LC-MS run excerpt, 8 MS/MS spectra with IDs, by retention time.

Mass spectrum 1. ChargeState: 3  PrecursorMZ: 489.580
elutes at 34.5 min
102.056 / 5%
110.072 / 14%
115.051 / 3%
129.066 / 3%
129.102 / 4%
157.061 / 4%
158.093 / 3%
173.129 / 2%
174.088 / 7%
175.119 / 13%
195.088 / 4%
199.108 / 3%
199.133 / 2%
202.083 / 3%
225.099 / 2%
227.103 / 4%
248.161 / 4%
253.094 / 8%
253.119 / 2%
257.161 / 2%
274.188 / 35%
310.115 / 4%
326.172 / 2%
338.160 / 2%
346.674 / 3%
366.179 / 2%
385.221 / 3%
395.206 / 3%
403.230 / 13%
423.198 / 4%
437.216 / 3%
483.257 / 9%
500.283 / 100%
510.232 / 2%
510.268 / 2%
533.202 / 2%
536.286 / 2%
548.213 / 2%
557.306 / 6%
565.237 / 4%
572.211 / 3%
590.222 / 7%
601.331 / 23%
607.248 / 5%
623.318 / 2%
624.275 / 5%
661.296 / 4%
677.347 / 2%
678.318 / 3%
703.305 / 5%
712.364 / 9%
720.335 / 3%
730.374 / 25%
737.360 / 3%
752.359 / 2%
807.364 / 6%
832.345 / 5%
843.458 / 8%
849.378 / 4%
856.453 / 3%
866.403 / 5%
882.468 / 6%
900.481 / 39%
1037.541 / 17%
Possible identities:
#1 NSLDHGIETPEVR (99%)
PTMs: none
Bond coverage: 10 of 12
Stretches of unproven order: N1-S2, L3-D4
Fragment annotation: y1 at 175.119 | y2 at 274.188 | y3 at 403.230 | y4 at 500.283 | y5 at 601.331 | y6 at 730.374 | y7 at 843.458 | y8 at 900.481 | y9 at 1037.541 | b2 at 202.083 | b6 at 624.275 | b7 at 737.360 | b8 at 866.403 | y1-NH3 at 158.093 | y2-NH3 at 257.161 | y3-H2O at 385.221 | y4-NH3 at 483.257 | y6-H2O at 712.364 | y8-H2O at 882.468 | y9-H2O^2 at 510.268 | b6-NH3 at 607.248 | b7-NH3 at 720.335 | b8-NH3 at 849.378 | a2 at 174.088 | int. HG at 195.088 | int. TP at 199.108 | int. DH-CO at 225.099 | int. PE at 227.103 | int. DH at 253.094 | int. DHG at 310.115 | int. PEV at 326.172 | int. LDH at 366.179 | int. LDHG at 423.198 | int. HGIE at 437.216 | imm(E) at 102.056 | imm(H) at 110.072

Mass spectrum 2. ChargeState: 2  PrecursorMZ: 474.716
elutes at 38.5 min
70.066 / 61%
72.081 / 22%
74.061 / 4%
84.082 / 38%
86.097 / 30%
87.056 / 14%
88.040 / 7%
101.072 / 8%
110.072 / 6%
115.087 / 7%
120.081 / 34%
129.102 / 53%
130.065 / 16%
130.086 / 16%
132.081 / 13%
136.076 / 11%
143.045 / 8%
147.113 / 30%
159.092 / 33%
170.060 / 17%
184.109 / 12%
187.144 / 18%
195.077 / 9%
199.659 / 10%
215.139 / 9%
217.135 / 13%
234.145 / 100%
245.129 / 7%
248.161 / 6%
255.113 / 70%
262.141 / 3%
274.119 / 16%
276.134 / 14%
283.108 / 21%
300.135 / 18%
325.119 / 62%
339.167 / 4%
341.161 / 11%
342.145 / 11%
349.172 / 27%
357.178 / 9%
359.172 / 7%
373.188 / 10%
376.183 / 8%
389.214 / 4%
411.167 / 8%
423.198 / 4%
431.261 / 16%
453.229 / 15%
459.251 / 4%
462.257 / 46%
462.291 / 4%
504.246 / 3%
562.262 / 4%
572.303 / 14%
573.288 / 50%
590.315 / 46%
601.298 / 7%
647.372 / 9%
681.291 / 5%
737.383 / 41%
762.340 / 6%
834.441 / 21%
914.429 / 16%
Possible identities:
#1 WAEWNDK (90%)
PTMs: none
Bond coverage: 5 of 6
Stretches of unproven order: A2-E3
Fragment annotation: y1 at 147.113 | y2 at 262.141 | y3 at 376.183 | y4 at 562.262 | y6 at 762.340 | y1-H2O at 129.102 | y1-NH3 at 130.086 | a3 at 359.172 | imm(K-NH3) at 84.082 | imm(N) at 87.056 | imm(D) at 88.040 | imm(W) at 159.092
Probable second peptide in the scan: NPFQLDSK (2+), giving y2 at 234.145 | y3 at 349.172 | y4 at 462.257 | y5 at 590.315 | y6 at 737.383 | y7 at 834.441

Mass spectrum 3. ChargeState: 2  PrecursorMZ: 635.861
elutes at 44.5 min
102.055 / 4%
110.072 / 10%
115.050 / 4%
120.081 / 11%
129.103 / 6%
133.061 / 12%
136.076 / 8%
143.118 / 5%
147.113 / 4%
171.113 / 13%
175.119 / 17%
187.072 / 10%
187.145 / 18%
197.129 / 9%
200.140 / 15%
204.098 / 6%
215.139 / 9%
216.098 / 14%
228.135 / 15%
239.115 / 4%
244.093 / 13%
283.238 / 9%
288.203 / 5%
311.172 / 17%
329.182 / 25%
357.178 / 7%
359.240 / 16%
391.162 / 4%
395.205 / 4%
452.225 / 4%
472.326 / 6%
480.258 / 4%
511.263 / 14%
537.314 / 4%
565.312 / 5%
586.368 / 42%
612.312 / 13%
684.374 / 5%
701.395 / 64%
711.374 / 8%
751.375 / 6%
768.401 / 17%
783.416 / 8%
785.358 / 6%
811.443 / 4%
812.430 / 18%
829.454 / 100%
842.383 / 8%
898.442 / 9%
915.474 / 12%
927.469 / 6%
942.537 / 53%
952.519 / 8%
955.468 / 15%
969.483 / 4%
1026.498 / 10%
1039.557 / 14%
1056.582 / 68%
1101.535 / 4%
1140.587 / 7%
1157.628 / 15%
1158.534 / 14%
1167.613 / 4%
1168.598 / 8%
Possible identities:
#1 ITNLQDNIALR (99%)
PTMs: none
Bond coverage: 10 of 10
Stretches of unproven order: none
Fragment annotation: y1 at 175.119 | y2 at 288.203 | y3 at 359.240 | y4 at 472.326 | y5 at 586.368 | y6 at 701.395 | y7 at 829.454 | y8 at 942.537 | y9 at 1056.582 | y10 at 1157.628 | b2 at 215.139 | b3 at 329.182 | y6-NH3 at 684.374 | y7-H2O at 811.443 | y7-NH3 at 812.430 | y9-NH3 at 1039.557 | b2-H2O at 197.129 | b3-H2O at 311.172 | a2 at 187.145 | int. NL-CO at 200.140 | int. TN at 216.098 | int. NL at 228.135 | int. QD at 244.093 | int. LQD at 357.178

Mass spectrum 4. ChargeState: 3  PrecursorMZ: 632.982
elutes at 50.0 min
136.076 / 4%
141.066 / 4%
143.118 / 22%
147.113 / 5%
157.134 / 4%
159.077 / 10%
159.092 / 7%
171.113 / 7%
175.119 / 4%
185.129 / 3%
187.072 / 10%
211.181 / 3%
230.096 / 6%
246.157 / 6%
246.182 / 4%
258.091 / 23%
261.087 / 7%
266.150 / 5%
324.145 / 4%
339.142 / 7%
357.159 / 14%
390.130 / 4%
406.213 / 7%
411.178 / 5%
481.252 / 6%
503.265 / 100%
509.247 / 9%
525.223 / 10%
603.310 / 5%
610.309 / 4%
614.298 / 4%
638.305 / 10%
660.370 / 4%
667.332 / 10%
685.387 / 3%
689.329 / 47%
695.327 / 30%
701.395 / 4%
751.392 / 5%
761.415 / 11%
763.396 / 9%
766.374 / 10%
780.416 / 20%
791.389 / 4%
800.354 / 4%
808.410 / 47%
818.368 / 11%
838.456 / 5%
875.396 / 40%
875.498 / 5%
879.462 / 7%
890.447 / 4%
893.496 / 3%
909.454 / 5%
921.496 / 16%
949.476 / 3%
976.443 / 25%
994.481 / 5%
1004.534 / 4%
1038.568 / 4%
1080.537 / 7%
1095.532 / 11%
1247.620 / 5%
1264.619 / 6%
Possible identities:
#1 GINSHWLLTGEGEPC[+57.0215]VK (99%)
PTMs: carbamidomethylation on C15
Bond coverage: 12 of 16
Stretches of unproven order: G1-I2, N3-H5, G12-E13
Fragment annotation: y1 at 147.113 | y2 at 246.182 | y3 at 406.213 | y4 at 503.265 | y6 at 689.329 | y7 at 818.368 | y8 at 875.396 | y9 at 976.443 | b2 at 171.113 | b5 at 509.247 | b6 at 695.327 | b7 at 808.410 | b8 at 921.496 | y5-H2O at 614.298 | b7-NH3 at 791.389 | b9-H2O at 1004.534 | b12-H2O at 1247.620 | a2 at 143.118 | a5 at 481.252 | a6 at 667.332 | a7 at 780.416 | a8 at 893.496 | int. TG-H2O at 141.066 | int. TG at 159.077 | int. GE at 187.072 | int. PC[+57.0215]-CO at 230.096 | int. PC[+57.0215] at 258.091 | int. HW at 324.145 | int. NSH at 339.142 | int. PC[+57.0215]V at 357.159 | int. SHW at 411.178 | int. NSHW at 525.223 | imm(W) at 159.092

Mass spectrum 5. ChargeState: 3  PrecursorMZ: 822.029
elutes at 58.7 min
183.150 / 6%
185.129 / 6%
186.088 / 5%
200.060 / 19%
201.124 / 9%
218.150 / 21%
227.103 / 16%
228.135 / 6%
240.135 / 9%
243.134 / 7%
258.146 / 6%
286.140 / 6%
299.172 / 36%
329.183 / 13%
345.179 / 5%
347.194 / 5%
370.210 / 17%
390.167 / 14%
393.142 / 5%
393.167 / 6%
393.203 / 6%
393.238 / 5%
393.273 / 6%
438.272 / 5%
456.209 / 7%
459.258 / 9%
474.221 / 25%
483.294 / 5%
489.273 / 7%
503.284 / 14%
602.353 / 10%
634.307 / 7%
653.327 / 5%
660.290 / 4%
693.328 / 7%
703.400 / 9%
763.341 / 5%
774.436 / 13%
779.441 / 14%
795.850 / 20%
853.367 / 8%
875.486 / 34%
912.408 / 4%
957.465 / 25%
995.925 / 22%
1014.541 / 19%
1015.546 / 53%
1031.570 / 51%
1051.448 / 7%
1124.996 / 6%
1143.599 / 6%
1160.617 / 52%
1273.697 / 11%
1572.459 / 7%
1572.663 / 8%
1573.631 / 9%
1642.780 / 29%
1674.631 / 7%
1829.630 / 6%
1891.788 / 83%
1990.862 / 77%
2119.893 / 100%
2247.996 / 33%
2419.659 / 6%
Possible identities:
#1 SEKEVADDMERDFFMSAEEAK (99%)
PTMs: none
Bond coverage: 10 of 20
Stretches of unproven order: S1-E2, A6-D7, M9-F13, F14-M15, S16-E18, A20-K21
Fragment annotation: y2 at 218.150 | y3 at 347.194 | y6 at 634.307 | y8 at 912.408 | y13^2 at 795.850 | y14^2 at 853.367 | y16 at 1891.788 | y17 at 1990.862 | y17^2 at 995.925 | y18 at 2119.893 | y19 at 2247.996 | b3 at 345.179 | b4 at 474.221 | y2-NH3 at 201.124 | y3-H2O at 329.183 | y18-H2O^2 at 1051.448 | b4-H2O at 456.209 | int. EK-H2O at 240.135 | int. EK at 258.146 | int. VAD at 286.140

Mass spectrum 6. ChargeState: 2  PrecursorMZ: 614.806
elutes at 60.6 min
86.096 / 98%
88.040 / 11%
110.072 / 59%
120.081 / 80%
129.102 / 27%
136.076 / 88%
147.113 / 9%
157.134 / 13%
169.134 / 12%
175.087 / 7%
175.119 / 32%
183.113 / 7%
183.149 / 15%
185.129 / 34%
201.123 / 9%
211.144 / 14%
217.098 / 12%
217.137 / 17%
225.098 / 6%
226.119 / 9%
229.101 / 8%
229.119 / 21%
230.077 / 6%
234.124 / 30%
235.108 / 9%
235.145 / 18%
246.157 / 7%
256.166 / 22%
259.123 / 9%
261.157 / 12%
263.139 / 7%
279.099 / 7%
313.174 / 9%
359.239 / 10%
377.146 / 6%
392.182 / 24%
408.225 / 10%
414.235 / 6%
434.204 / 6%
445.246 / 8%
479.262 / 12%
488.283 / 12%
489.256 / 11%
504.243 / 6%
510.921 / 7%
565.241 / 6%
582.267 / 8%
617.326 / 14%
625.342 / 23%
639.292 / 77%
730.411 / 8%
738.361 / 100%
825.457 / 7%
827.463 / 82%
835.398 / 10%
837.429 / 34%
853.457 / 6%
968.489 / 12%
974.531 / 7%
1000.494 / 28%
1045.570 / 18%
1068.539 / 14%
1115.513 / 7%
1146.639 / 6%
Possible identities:
#1 LDYVVGMFER (99%)
PTMs: none
Bond coverage: 7 of 9
Stretches of unproven order: M7-E9
Fragment annotation: y1 at 175.119 | y4 at 582.267 | y5 at 639.292 | y6 at 738.361 | y7 at 837.429 | y8 at 1000.494 | y9 at 1115.513 | b2 at 229.119 | b3 at 392.182 | y3-NH3 at 434.204 | y4-NH3 at 565.241 | a2 at 201.123 | int. YV-CO at 235.145 | int. YV at 263.139 | int. DY at 279.099 | imm(L/I) at 86.096 | imm(D) at 88.040 | imm(F) at 120.081 | imm(Y) at 136.076
Probable second peptide in the scan: LAAFPLIEEAR (2+), giving b2 at 185.129 | y2 at 246.157 | b3 at 256.166 | y4 at 504.243 | y5 at 617.326 | y6 at 730.411 | y7 at 827.463 | y8 at 974.531 | y9 at 1045.570

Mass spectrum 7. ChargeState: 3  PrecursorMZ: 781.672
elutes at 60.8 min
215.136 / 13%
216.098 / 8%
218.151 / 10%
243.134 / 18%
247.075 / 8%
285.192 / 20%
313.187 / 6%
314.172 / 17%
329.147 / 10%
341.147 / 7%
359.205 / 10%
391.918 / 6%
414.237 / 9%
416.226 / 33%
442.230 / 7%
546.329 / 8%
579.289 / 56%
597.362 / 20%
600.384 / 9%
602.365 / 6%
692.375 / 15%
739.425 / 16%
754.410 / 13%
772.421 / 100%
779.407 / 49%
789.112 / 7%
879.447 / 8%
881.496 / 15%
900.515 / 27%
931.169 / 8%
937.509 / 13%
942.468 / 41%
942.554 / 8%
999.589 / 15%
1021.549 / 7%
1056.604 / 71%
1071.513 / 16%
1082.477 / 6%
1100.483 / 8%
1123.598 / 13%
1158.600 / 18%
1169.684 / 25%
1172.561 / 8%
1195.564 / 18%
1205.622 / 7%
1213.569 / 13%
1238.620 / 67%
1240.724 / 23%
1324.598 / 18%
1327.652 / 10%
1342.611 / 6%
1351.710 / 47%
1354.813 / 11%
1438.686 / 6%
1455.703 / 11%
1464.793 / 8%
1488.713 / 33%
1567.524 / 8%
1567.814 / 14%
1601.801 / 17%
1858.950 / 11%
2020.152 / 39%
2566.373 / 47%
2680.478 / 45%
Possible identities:
#1 TNMDEFAMGSSTEYSIYGPSR (90%)
PTMs: none
Bond coverage: 9 of 20
Stretches of unproven order: T1-N2, M3-S11, P19-R21
Fragment annotation: y3 at 359.205 | y4 at 416.226 | y5 at 579.289 | y6 at 692.375 | y7 at 779.407 | y8 at 942.468 | y9 at 1071.513 | y10 at 1172.561 | b2 at 216.098
Probable second peptide in the scan: GAAIELSDGSTVHSDITILAIGVKPENTLAK (4+), giving y2 at 218.151 | b4 at 313.187 | b5 at 442.230 | y5 at 546.329 | y7 at 772.421 | y8 at 900.515 | y9 at 999.589 | y10 at 1056.604 | y11 at 1169.684 | y12 at 1240.724 | y19 at 2020.152 | y25 at 2566.373

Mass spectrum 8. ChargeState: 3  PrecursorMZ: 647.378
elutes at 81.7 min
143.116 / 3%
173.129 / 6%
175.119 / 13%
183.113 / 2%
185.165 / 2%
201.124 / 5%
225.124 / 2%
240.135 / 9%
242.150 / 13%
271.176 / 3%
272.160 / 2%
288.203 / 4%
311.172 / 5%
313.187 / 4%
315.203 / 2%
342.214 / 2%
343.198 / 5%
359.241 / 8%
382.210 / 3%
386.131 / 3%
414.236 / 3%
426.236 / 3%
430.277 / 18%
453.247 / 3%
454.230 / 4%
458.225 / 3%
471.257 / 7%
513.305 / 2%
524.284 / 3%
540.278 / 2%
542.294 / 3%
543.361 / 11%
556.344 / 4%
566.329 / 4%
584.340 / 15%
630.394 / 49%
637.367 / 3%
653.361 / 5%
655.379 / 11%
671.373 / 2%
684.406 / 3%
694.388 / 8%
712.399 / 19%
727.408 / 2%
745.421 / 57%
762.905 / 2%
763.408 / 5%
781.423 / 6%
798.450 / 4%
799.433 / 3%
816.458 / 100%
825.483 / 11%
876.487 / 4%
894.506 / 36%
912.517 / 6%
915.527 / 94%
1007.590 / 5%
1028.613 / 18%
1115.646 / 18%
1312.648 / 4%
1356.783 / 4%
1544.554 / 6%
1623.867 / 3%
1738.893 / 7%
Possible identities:
#1 IQATGIAGLSIVADSLAAIR (99%)
PTMs: none
Bond coverage: 18 of 19
Stretches of unproven order: I1-Q2
Fragment annotation: y1 at 175.119 | y2 at 288.203 | y3 at 359.241 | y4 at 430.277 | y5 at 543.361 | y6 at 630.394 | y7 at 745.421 | y8 at 816.458 | y9 at 915.527 | y10 at 1028.613 | y11 at 1115.646 | y14 at 1356.783 | b2 at 242.150 | b3 at 313.187 | b4 at 414.236 | b5 at 471.257 | b6 at 584.340 | b7 at 655.379 | b8 at 712.399 | b9 at 825.483 | b10 at 912.517 | y2-NH3 at 271.176 | y3-NH3 at 342.214 | y7-H2O at 727.408 | y8-H2O at 798.450 | y8-NH3 at 799.433 | b2-NH3 at 225.124 | b5-H2O at 453.247 | b5-NH3 at 454.230 | b6-H2O at 566.329 | b7-H2O at 637.367 | b8-H2O at 694.388 | b10-H2O at 894.506 | b11-H2O at 1007.590 | a6 at 556.344 | a8 at 684.406 | int. LS-CO at 173.129 | int. LS-H2O at 183.113 | int. LS at 201.124 | int. TGI at 272.160 | int. ATGI at 343.198

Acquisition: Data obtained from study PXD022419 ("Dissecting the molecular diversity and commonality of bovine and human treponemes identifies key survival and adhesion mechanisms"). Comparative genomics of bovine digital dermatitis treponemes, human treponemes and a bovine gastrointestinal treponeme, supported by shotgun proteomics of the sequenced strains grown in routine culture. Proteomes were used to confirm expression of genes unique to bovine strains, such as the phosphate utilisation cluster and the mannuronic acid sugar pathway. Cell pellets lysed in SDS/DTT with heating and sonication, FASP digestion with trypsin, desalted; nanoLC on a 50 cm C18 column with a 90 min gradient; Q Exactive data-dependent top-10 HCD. Protease: trypsin. The spectra were recorded on Q Exactive.